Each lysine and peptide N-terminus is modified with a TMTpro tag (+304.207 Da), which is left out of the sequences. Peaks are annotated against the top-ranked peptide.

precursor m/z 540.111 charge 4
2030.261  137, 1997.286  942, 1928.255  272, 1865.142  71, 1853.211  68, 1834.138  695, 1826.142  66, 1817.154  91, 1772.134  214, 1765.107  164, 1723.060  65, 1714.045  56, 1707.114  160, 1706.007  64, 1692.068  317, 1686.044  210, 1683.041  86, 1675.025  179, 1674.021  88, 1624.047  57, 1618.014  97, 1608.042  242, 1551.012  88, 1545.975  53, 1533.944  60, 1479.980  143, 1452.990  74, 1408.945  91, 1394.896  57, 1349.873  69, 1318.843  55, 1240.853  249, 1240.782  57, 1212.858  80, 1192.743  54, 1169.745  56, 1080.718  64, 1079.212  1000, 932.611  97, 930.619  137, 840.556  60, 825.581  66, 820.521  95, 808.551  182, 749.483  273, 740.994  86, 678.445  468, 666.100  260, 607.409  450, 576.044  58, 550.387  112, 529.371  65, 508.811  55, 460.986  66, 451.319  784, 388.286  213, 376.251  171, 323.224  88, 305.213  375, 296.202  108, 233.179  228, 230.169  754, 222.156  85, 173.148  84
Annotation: 451.319 = y1 +K | 550.387 = y2 +V | 607.409 = y3 +G | 678.445 = y4 +A | 749.483 = y5 +A | 820.521 = y6 +A | 1349.873 = y8 +KP | 376.251 = b1 +A | 808.551 = b2 +K | 1240.853 = b3 +K | 1408.945 = b5 +PA | 1479.980 = b6 +A | 1551.012 = b7 +A | 1608.042 = b8 +G | 1707.114 = b9 +V | 1212.858 = a3 | 1079.212 = prec(2+) | 305.213 = cleaved tag
Top hit: AKKPAAAGVK (confidence 99%)
Modified residues: only the fixed ones; Elemental formula: C74[13C]28H177N17[15N]8O23; Calculated mass: 2156.4151 Da; Cleavages seen: 9 of 9; Order taken from the database: none

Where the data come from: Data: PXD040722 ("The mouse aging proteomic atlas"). In terms of species, the sample is from Mus musculus. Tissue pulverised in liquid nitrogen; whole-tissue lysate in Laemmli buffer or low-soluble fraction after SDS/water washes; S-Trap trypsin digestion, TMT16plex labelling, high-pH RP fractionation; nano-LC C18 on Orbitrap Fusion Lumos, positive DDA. Experimental condition: strain: C57BL/6J; genotype: wild type; mixed in run: ages 6, 15, 24 and 30 months. Proteolysis was carried out with trypsin. Instrument: Orbitrap Fusion Lumos.